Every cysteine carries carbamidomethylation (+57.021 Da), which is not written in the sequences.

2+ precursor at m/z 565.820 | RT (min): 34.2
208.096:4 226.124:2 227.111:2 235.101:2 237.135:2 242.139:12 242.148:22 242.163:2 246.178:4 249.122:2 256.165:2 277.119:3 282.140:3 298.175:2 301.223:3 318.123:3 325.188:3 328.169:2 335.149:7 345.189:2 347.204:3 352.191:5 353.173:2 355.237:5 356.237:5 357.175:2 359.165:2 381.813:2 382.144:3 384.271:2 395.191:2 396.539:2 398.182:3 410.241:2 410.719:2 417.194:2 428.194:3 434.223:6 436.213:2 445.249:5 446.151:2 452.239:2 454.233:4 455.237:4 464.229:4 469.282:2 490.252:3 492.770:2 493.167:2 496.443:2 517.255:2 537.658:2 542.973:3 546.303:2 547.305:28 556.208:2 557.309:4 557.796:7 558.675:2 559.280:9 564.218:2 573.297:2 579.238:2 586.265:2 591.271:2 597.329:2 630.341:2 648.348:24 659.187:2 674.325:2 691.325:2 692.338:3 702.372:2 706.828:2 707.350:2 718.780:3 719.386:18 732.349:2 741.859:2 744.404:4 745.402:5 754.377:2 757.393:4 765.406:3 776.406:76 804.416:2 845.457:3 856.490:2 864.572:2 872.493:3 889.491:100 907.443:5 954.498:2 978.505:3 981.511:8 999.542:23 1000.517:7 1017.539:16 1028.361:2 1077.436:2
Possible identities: {"IQLGATLVCR": 0.99}
Mods: only the fixed ones
Elemental formula: C48H87N15O14S
Backbone bonds with an ion: 6 of 9
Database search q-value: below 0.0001
Species: Caulobacter vibrioides
Measured neutral mass: 1129.625 Da
Marked peaks:
242.148  b2
318.123  y2-NH3
335.149  y2
355.237  b3
417.194  y3-NH3
445.249  y8 2+
547.305  y4
557.309  precursor-NH3 2+
630.341  y5-H2O
648.348  y5
719.386  y6
776.406  y7
889.491  y8
999.542  y9-H2O
1000.517  y9-NH3

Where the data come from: Sample: Caulobacter vibrioides NA1000. Proteins were proteolysed with trypsin. Spectra were acquired on timsTOF Pro.